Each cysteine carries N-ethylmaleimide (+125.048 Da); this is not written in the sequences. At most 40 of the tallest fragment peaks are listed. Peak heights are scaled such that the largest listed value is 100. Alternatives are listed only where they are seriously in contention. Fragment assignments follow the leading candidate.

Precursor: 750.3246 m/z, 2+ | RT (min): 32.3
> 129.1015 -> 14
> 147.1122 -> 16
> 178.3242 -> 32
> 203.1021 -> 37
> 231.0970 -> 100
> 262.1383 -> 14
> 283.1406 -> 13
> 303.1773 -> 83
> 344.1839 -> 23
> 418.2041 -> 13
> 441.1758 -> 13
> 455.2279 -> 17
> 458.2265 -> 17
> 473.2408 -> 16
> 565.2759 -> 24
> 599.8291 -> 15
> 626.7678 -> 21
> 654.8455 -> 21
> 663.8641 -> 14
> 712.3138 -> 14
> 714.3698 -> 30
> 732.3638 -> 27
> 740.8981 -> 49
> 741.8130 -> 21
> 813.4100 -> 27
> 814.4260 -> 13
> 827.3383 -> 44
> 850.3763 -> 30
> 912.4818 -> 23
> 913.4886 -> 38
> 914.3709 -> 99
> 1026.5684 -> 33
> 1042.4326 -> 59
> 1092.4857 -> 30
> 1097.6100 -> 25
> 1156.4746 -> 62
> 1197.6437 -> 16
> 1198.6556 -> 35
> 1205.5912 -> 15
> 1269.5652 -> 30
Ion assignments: 303.1773: y2, 418.2041: y3, 565.2759: y4, 712.3138: y5, 827.3383: y6, 914.3709: y7, 1042.4326: y8, 1156.4746: y9, 1269.5652: y10, 231.0970: b2, 344.1839: b3, 458.2265: b4, 850.3763: y7-CH4SO, 626.7678: y10-NH3 2+, 203.1021: a2, 741.8130: p-NH3 2+
First choice: TELNQSDM(+15.99)FDQR (99%)
Modifications: oxidation on M8
Monoisotopic mass: 1498.6358 Da
Bond coverage: 9 of 11
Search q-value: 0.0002
Measured neutral mass: 1498.635 Da

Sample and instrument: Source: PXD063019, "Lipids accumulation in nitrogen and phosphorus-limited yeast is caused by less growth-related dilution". The study covers Yarrowia lipolytica and Rhodotorula toruloides. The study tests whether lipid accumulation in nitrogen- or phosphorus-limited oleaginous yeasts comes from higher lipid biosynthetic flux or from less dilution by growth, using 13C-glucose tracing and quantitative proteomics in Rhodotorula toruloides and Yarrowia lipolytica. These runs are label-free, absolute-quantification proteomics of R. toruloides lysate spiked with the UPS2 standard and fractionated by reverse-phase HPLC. Recorded for this sample: strain: IFO0880; material: cells; method: label-free data-dependent acquisition, Orbitrap Fusion Lumos. The sample was digested using trypsin. Precursors were fragmented using HCD.